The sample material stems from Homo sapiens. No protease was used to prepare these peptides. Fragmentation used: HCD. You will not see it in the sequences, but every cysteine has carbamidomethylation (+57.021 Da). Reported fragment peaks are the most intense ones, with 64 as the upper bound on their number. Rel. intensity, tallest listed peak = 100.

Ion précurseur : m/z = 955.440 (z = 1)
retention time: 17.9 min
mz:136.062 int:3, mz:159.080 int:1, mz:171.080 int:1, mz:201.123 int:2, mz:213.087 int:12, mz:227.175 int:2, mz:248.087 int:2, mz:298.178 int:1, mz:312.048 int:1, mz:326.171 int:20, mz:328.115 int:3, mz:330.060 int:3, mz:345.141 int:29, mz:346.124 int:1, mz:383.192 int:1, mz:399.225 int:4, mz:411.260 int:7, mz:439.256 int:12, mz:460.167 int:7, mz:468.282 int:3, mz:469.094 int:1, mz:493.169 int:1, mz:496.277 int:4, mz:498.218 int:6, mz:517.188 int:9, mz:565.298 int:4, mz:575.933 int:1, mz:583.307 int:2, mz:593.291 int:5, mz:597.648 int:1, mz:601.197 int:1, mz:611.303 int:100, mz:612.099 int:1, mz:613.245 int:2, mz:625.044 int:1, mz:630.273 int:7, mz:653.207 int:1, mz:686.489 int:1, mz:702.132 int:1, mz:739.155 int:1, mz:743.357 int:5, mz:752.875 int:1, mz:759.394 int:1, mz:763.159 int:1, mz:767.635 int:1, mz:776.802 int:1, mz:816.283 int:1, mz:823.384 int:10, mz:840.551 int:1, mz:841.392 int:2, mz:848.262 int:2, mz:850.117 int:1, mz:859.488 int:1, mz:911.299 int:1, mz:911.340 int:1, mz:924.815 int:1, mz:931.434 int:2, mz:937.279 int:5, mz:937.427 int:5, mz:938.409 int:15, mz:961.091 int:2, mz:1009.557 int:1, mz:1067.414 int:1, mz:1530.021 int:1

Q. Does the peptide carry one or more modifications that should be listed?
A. No reportable modification.

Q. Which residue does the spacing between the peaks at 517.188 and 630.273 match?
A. Taking the difference yields 113.085, in agreement with leucine or isoleucine (L/I), residue mass 113.084.

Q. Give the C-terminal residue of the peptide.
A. Residue: asparagine (N).

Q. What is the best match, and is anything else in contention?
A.
- PDLLGDPDN | 0.99

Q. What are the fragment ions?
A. {"611.30": "b6", "345.14": "y3", "326.17": "b3", "938.41": "p-NH3", "439.26": "b4", "213.09": "b2", "823.38": "b8", "517.19": "y5", "630.27": "y6", "411.26": "a4", "460.17": "y4", "743.36": "y7", "937.43": "p-H2O", "593.29": "b6-H2O", "496.28": "b5", "399.23": "internal DLLG", "328.12": "internal DPD", "468.28": "a5", "227.18": "internal LL", "248.09": "y2", "613.25": "y6-NH3", "583.31": "a6", "383.19": "internal LGDP", "298.18": "a3"}